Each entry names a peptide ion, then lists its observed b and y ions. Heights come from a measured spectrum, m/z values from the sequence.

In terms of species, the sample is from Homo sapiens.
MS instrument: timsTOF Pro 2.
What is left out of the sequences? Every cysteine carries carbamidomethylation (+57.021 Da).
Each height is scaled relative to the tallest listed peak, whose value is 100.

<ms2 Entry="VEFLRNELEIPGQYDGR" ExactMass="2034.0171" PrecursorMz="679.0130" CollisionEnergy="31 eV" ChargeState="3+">
<moz>229.1183 232.1404 347.1674 376.1867 396.6854 444.7323 453.2274 501.2744 510.2307 565.7957 622.3377 638.2892 645.3719 695.3107 759.4148 792.3635 888.4574 902.4492 903.9603 905.4476 968.4816 1001.5414 1034.4901 1130.5841 1243.6681</moz>
<height>20 11 17 27 73 44 66 29 34 46 36 20 24 54 12 100 23 26 27 43 18 41 37 21 18</height>
<annotation>"b2" "y2" "y3" "b3" "y7^2+" "b7^2+" "y8^2+" "b8^2+" "y4" "b9^2+" "b10^2+" "y5" "b5" "y6" "b6" "y7" "b7" "b15^2+" "y15^2+" "y8" "y16^2+" "b8" "y9" "b9" "b10"</annotation>
</ms2>

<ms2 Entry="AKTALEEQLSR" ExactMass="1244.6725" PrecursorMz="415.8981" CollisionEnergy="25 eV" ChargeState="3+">
<moz>252.1505 262.1510 301.1870 307.6790 316.6718 372.2003 372.2242 375.2350 485.3082 503.2936 587.8250 614.3508 632.3362 743.3934 761.3788 871.4520 874.4629 945.5000 1046.5476</moz>
<height>8 21 32 25 13 23 43 87 29 100 23 22 73 26 33 22 6 21 9</height>
<annotation>"y4^2+" "y2" "b3" "b6^2+" "y5^2+" "b7^2+" "b4" "y3" "b5" "y4" "y10^2+" "b6" "y5" "b7" "y6" "b8" "y7" "y8" "y9"</annotation>
</ms2>

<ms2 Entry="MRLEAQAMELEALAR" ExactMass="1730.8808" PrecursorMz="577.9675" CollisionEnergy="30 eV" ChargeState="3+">
<moz>359.2401 400.7078 401.2269 430.2773 502.2657 530.2755 530.7493 559.3198 601.3126 672.4039 687.3312 729.3712 800.4083 801.4465 931.4488 932.4870 1003.5241 1060.4915</moz>
<height>19 29 13 42 13 23 16 100 35 56 10 33 97 21 23 22 8 26</height>
<annotation>"y3" "b7^2+" "y7^2+" "y4" "y9^2+" "b4" "b9^2+" "y5" "b5" "y6" "b12^2+" "b6" "b7" "y7" "b8" "y8" "y9" "b9"</annotation>
</ms2>

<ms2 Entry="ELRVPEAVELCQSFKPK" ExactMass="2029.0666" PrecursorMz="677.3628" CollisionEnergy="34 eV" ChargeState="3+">
<moz>244.1656 367.7134 372.2605 398.2216 399.2350 447.7287 447.7558 498.3035 504.2708 512.2771 519.3289 568.7921 595.3562 606.3610 724.3988 734.4196 756.3798 766.8925 795.4359 893.9614 894.4502 894.4773 894.5043 1007.5342 1023.5469 1136.5769 1136.6310 1235.6453 1296.6616</moz>
<height>21 22 24 27 27 28 32 6 28 20 9 27 9 28 36 41 27 20 100 15 43 4 49 23 14 5 16 14 12</height>
<annotation>"y2" "y6^2+" "y3" "b7^2+" "b3" "y7^2+" "b8^2+" "b4" "y8^2+" "b9^2+" "y4" "y9^2+" "b5" "y5" "b6" "y6" "b13^2+" "y13^2+" "b7" "b15^2+" "y7" "y15^2+" "b8" "y8" "b9" "y9" "b10" "y10" "b11"</annotation>
</ms2>

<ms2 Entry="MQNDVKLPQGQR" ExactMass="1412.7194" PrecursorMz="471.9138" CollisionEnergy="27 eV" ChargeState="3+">
<moz>293.1588 360.1990 374.1493 463.2825 488.2576 489.1762 520.7960 577.8174 585.3104 641.8467 698.3944 826.4894 829.4236 925.5578 1040.5847</moz>
<height>34 47 9 36 20 13 32 29 100 30 54 42 8 21 12</height>
<annotation>"y5^2+" "y3" "b3" "y8^2+" "y4" "b4" "y9^2+" "y10^2+" "y5" "y11^2+" "y6" "y7" "b7" "y8" "y9"</annotation>
</ms2>